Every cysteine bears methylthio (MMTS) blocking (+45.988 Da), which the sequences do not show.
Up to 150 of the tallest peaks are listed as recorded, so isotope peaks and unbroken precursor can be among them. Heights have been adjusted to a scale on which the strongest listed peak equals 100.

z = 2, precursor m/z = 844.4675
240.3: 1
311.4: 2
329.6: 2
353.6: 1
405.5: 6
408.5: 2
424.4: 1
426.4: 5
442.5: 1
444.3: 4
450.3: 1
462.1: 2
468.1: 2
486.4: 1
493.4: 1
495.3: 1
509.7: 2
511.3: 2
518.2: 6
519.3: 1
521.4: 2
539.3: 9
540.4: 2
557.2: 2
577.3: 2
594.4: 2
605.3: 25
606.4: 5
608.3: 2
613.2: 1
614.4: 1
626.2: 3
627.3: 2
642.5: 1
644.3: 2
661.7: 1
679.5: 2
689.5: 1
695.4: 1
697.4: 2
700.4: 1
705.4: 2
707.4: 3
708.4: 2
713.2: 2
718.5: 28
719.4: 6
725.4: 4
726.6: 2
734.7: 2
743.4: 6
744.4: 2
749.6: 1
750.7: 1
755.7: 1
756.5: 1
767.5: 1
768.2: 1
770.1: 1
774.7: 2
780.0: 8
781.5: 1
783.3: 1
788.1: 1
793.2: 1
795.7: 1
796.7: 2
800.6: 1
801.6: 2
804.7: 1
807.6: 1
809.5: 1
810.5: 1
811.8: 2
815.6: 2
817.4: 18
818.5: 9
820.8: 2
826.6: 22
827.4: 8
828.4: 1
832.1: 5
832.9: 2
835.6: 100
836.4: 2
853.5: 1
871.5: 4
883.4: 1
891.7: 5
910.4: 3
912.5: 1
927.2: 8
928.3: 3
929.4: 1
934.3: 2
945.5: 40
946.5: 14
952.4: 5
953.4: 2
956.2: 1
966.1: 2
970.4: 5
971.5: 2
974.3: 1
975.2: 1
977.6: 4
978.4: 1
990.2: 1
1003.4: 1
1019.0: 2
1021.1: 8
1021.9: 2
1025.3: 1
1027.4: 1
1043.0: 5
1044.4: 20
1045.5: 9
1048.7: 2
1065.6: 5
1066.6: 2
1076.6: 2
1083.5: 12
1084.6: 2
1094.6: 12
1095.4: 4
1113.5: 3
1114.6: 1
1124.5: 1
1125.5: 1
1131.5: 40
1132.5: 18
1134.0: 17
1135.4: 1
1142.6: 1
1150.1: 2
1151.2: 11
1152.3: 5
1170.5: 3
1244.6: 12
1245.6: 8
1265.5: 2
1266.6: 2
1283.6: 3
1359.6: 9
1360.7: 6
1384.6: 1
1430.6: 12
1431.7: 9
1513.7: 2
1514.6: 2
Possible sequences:
1. EKADLSVQVLSLTER, probability 0.99
PTMs: none
Chemical formula: C72H126N20O26
Calculated mass: 1686.9152 Da
Mass error: +3.1 ppm
Backbone bonds with an ion: 12 of 14
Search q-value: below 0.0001
Residues whose order the peaks leave open: T13-R15
Explained peaks: 835.6 precursor-H2O^2, 945.5 y8, 1131.5 y10, 718.5 y6, 605.3 y5, 1044.4 y9, 1132.5 y10 M+1, 817.4 y7, 946.5 y8 M+1, 1244.6 y11, 1430.6 y13, 1083.5 b10, 1431.7 y13 M+1, 539.3 b5-H2O, 818.5 y7 M+1, 1359.6 y12, 1045.5 y9 M+1, 780.0 y14^2, 1245.6 y11 M+1, 518.2 y4, 743.4 b7, 1360.7 y12 M+1, 719.4 y6 M+1, 606.4 y5 M+1, 970.4 b9, 1065.6 b10-H2O, 952.4 b9-H2O, 725.4 b7-H2O, 871.5 b8, 626.2 b6-H2O, 1170.5 b11, 1283.6 b12, 1113.5 y10-H2O, 1266.6 b12-NH3, 540.4 b5-H2O M+1, 1084.6 b10 M+1, 1066.6 b10-H2O M+1, 971.5 b9 M+1, 627.3 b6-H2O M+1, 744.4 b7 M+1, 1114.6 y10-H2O M+1, 519.3 y4 M+1

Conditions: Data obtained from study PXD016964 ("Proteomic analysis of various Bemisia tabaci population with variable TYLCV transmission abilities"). Species of origin: Bemisia tabaci. Recorded for this sample: material: whole adult insects; medium: cotton seedlings. The peptides result from digestion with trypsin. The instrument was LTQ Orbitrap Velos. The fragment scans are low resolution (about ±0.5 m/z).